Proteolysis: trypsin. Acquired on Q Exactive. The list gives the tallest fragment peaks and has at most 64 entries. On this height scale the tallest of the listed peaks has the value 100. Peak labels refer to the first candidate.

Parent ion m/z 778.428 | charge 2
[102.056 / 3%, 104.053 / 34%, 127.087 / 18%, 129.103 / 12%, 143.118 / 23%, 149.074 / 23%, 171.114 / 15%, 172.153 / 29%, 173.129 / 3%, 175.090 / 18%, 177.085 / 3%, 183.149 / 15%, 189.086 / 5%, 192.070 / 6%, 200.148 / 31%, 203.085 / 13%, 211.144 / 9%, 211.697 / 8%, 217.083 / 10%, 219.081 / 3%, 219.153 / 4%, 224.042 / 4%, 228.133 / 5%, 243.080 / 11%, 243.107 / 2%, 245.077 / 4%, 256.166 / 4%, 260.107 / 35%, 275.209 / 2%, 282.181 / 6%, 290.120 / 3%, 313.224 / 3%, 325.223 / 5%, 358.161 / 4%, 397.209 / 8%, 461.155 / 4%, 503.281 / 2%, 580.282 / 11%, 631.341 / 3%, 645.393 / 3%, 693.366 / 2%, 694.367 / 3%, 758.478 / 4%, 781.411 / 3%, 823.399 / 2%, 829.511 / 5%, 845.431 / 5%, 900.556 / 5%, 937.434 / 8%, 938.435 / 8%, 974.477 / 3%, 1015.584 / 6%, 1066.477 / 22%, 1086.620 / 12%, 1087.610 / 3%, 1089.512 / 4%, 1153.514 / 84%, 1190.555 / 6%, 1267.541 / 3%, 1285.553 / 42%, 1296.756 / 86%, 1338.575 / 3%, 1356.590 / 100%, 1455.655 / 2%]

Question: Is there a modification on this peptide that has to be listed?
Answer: No.

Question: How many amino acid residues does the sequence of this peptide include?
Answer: 14 amino acid residues.

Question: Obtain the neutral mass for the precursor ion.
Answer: It comes to 1554.841 Da, via (m/z − 1.00728) × 2.

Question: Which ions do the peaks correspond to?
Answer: 102.06 -> immonium E, 104.05 -> immonium M, 129.10 -> y1-H2O, 243.08 -> b2-NH3, 256.17 -> internal-AAI, 260.11 -> b2, 275.21 -> y2, 282.18 -> internal-PLA, 397.21 -> internal-PLAD, 645.39 -> y5, 758.48 -> y6, 829.51 -> y7, 900.56 -> y8, 1015.58 -> y9, 1086.62 -> y10, 1296.76 -> y12

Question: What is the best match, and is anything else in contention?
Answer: MQPLADAAIELQKK, very high, 99%

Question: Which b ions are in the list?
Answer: b2.

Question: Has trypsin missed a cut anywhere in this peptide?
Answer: 1 missed, following K13.